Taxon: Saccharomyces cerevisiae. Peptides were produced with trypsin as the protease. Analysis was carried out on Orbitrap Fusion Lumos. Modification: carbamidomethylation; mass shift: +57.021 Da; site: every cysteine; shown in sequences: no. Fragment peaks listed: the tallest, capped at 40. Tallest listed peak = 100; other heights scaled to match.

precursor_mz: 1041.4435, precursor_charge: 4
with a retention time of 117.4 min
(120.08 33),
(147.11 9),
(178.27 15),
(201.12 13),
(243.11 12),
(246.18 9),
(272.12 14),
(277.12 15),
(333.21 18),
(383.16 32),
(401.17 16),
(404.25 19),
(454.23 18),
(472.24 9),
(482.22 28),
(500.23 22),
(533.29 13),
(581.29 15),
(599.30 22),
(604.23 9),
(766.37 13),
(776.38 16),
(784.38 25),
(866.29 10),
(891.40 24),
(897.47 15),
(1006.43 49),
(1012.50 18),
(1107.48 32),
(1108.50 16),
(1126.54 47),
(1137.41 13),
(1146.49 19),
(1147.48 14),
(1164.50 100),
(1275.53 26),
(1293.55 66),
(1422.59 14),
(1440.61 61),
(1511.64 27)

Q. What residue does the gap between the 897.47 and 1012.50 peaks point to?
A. Between the peaks lies a gap of 115.03, matching aspartate (D), for which the residue mass is 115.03.

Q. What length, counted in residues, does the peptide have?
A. It has 39 residues.

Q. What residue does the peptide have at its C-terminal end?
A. K, lysine.

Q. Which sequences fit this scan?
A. {"EVGDVVGGALDNPFEDDM(ox)DGVDFNQAFEGTDDNEEASVK": "99%"}

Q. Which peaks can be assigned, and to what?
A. F immonium 120.08; y1 147.11; a2 201.12; NQ internal 243.11; y2 246.18; VGD internal 272.12; FE internal 277.12; y3 333.21; b4-18 383.16; b4 401.17; y4 404.25; a5 472.24; b5-18 482.22; b5 500.23; y5 533.29; b6-18 581.29; b6 599.30; PFEDD internal 604.23; b9-18 766.37; y7 776.38; b9 784.38; y8 891.40; b10 897.47; y9 1006.43; b11 1012.50; y10 1107.48; b12 1126.54; y11-18 1146.49; y11-17 1147.48; y11 1164.50; y12-18 1275.53; y12 1293.55; y13-18 1422.59; y13 1440.61; y14 1511.64

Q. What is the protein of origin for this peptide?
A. Condensin complex subunit 2 (BRN1, P38170), residues 580 to 618.

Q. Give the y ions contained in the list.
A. y1, y2, y3, y4, y5, y7, y8, y9, y10, y11, y12, y13 and y14.

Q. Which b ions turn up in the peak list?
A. b4, b5, b6, b9, b10, b11 and b12.

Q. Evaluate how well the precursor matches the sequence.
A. The m/z should be 1041.4421 in theory, so the error is +1.3 ppm.